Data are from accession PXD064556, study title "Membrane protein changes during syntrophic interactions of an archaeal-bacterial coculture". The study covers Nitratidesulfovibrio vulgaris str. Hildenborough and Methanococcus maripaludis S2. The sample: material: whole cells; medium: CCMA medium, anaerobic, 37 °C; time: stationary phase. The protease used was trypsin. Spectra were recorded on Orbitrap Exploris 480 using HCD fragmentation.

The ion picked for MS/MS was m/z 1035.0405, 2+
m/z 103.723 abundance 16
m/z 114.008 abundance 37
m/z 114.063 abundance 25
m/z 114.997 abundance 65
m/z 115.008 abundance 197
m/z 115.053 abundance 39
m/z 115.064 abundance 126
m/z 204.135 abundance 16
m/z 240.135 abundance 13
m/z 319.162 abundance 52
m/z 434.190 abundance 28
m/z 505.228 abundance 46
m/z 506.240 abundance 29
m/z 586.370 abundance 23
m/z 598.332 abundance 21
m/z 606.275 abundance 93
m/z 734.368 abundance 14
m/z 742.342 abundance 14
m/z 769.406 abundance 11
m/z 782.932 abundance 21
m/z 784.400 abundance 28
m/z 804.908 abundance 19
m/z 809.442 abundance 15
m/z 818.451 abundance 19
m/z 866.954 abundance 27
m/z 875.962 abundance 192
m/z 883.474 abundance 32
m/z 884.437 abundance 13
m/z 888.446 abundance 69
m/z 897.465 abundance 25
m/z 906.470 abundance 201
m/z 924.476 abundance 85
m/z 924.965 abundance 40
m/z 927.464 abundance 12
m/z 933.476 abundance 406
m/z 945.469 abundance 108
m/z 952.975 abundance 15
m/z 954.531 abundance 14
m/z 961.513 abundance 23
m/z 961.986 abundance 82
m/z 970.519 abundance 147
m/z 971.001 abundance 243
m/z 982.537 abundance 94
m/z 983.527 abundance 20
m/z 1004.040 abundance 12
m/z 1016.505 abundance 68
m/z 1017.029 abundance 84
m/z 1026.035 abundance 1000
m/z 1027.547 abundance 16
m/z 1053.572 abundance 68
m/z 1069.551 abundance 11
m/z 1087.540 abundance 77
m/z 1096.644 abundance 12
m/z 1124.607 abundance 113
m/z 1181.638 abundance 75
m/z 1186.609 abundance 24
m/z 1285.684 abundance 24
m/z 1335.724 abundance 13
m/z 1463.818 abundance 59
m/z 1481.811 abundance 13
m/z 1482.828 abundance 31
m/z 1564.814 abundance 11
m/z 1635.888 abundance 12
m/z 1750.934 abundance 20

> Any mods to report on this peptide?
None.

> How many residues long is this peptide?
The peptide is 21 residues long.

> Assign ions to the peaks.
y2 at 204.135; b2-18 at 240.135; y3 at 319.162; y4 at 434.190; y5 at 505.228; b5 at 598.332; y6 at 606.275; y7 at 734.368; b16^2+ at 782.932; b7 at 784.400; b17-18^2+ at 809.442; b17^2+ at 818.451; b18-18^2+ at 866.954; b18^2+ at 875.962; b8 at 883.474; y9 at 888.446; y19-18^2+ at 897.465; y19^2+ at 906.470; b19-18^2+ at 924.476; b19-17^2+ at 924.965; y10-18 at 927.464; b19^2+ at 933.476; y10 at 945.469; b20-18^2+ at 952.975; y20-18^2+ at 961.513; b20^2+ at 961.986; y20^2+ at 970.519; b9 at 982.537; y11 at 1016.505; prec-18^2+ at 1026.035; b10 at 1053.572; y12 at 1087.540; b11 at 1124.607; b12 at 1181.638; y13 at 1186.609; y14 at 1285.684; b17 at 1635.888

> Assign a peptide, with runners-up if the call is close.
- EKPSRGEVVAAGPGKTADDGK - secure

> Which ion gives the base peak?
The signal at m/z 1026.035 corresponds to prec-18^2+, namely the whole peptide after loss of water.

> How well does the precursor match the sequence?
A theoretical m/z of 1035.0347 puts the error at +5.6 ppm.